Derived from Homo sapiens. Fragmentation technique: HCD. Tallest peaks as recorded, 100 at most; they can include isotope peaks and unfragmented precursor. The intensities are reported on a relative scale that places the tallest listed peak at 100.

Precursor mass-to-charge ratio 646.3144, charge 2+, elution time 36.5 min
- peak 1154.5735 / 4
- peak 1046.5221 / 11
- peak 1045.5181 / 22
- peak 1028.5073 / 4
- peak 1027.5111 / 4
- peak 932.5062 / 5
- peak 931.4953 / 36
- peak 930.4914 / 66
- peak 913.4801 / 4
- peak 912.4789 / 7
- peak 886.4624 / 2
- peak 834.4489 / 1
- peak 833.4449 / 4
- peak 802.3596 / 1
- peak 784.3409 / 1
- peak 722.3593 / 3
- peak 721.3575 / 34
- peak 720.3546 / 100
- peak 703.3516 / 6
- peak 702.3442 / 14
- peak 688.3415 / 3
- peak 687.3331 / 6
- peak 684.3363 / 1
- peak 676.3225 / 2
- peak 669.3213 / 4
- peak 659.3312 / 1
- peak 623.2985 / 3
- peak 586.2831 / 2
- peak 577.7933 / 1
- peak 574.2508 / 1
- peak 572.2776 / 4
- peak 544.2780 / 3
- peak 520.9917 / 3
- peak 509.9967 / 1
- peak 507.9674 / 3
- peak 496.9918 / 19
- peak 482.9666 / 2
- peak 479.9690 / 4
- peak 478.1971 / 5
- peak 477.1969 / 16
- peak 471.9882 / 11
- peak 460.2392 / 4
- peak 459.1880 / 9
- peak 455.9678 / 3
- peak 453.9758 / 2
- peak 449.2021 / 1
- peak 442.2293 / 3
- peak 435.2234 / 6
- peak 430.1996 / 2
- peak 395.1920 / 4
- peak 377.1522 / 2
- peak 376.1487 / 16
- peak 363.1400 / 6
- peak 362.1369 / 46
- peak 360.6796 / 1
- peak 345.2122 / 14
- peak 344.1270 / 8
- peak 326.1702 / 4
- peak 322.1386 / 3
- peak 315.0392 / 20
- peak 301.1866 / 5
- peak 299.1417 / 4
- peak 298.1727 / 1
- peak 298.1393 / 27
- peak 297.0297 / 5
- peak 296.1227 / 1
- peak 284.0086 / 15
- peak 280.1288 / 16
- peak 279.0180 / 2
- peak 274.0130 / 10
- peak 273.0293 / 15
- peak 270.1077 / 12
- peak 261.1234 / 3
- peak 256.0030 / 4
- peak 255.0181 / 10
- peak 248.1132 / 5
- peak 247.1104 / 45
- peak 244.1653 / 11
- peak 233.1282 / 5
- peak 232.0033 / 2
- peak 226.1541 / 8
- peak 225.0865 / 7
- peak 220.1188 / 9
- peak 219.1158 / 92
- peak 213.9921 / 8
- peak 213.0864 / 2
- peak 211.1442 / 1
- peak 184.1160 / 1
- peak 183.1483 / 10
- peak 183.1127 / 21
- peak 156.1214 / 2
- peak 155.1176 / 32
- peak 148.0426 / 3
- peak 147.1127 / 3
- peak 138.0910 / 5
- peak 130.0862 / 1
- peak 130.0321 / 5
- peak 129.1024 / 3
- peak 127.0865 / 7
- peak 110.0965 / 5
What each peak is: y1 147.11, y2 244.17, y3 345.21, y4 460.24, y5 623.30, y6 720.35, y6^2 360.68, y7 833.44, y8 930.49, y9 1045.52, b2 247.11, b3 362.14, b4 459.19, b5 572.28, b6 669.32, y1-18 129.10, y1-17 130.09, y2-18 226.15, y4-18 442.23, y6-18 702.34, y8-18 912.48, y9-18 1027.51, b2-64 183.11, b3-64 298.14, b3-18 344.13, b4-64 395.19, a2 219.12, a5 544.28, int PI-28 183.15, int PI 211.14, int DP 213.09, int PY-28 233.13, int PY 261.12, int DPI 326.17, int PYD 376.15, int PYDT 477.20, int PYDTP 574.25, int PIPYD 586.28, int PIPYDT 687.33, b2-64 13C 184.12, a2 13C 220.12, b2 13C 248.11, b3-64 13C 299.14, b3 13C 363.14, int PYD 13C 377.15, int PYDT 13C 478.20, int PIPYDT 13C 688.34, y6-18 13C 703.35, y6 13C 721.36, y6 13C2 722.36, y7 13C 834.45, y8-18 13C 913.48, y8 13C 931.50, y8 13C2 932.51, y9-18 13C 1028.51, y9 13C 1046.52
Sequence: M[+15.9949]VDPIPYDTPK (confidence 0.99)
Mods: oxidation on M1 | Theoretical neutral mass: 1290.6166 Da | Share of listed intensity explained: 73% | Source protein: Metallophosphoesterase MPPED2 (MPPED2, Q15777) | Protein positions: 43-53 | Protein's organism: Homo sapiens | Observed mass: 1290.614 Da | Order not shown by the fragments: M1-V2